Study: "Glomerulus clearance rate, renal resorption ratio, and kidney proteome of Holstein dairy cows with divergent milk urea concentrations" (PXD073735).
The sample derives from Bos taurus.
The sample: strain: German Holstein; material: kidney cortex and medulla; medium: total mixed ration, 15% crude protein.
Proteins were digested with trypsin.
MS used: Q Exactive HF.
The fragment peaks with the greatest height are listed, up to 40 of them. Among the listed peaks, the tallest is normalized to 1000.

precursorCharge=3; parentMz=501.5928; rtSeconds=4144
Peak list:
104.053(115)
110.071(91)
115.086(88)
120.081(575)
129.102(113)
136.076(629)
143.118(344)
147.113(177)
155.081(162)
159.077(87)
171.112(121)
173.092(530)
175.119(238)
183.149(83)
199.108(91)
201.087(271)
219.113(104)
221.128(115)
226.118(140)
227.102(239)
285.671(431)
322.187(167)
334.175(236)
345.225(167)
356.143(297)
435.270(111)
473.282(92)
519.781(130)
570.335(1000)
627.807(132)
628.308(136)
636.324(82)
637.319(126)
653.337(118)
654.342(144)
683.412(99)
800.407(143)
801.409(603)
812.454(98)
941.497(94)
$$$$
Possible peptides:
1. GLYMPEELPQLGR, secure
Mods: none
Monoisotopic mass: 1501.7599 Da
Matched intensity: 52%
Backbone bonds with an ion: 10 of 12
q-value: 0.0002
From protein: Threonine synthase-like 2 (THNSL2, A0AAA9S0R8)
Residues: 41-53
Observed mass: 1501.757 Da
Peaks accounted for: {"175.119": "y1+ +R", "345.225": "y3+ +LG", "473.282": "y4+ +Q", "570.335": "y5+ +P", "285.671": "y5++", "683.412": "y6+ +L", "812.454": "y7+ +E", "941.497": "y8+ +E", "519.781": "y9++ +P", "171.112": "b2+ +GL", "334.175": "b3+ +Y", "143.118": "a2+", "199.108": "internal PE-CO", "226.118": "internal PQ", "227.102": "internal PE", "356.143": "internal PEE", "104.053": "imm. M", "136.076": "imm. Y"}